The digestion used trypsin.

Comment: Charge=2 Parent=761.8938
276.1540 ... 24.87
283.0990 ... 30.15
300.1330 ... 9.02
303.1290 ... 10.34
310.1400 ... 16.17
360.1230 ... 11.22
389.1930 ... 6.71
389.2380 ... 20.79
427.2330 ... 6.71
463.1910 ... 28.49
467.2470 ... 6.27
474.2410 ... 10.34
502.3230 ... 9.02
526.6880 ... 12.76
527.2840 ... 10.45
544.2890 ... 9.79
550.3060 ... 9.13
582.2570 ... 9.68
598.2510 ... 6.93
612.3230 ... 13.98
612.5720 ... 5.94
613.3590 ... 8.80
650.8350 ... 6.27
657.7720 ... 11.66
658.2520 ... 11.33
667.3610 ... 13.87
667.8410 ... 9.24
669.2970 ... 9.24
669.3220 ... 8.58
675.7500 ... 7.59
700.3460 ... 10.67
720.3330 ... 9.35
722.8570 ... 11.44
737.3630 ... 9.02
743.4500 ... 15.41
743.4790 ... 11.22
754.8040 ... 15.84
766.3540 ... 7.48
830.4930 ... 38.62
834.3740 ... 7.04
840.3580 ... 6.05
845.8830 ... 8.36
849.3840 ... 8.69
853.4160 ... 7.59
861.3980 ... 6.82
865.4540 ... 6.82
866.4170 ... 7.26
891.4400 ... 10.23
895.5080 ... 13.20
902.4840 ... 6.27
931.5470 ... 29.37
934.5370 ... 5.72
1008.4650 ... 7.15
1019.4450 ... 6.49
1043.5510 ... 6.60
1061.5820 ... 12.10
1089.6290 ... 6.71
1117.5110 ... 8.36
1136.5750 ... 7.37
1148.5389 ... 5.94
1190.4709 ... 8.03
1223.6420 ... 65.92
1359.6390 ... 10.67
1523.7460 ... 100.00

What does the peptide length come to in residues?
13 residues in total.

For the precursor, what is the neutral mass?
A neutral mass of 1521.773 Da follows from (m/z − 1.00728) × 2.

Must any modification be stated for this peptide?
Negative.

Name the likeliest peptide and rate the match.
NGQYETSLQLLEK (prob. 0.99)

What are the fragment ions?
1223.6420 y10, 830.4930 y7, 283.0990 b3-NH3, 931.5470 y8, 463.1910 b4, 276.1540 y2, 389.2380 y3, 612.3230 y10^2+, 667.3610 y11-H2O^2+, 743.4790 y6, 1359.6390 b12-NH3, 667.8410 y11-NH3^2+, 300.1330 b3, 502.3230 y4, 613.3590 y5-NH3, 1117.5110 b10-NH3, 1043.5510 y9-NH3

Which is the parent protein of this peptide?
Pentatricopeptide repeat-containing protein At1g74850, chloroplastic (LOC107803026, A0A1S4AZJ7, Nicotiana tabacum), residues 184 to 196.

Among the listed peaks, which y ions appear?
y2, y3, y4, y6, y7, y8 and y10.

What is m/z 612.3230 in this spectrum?
The signal at m/z 612.3230 corresponds to y10^2+, namely the last 10 residues (YETSLQLLEK), charge 2+.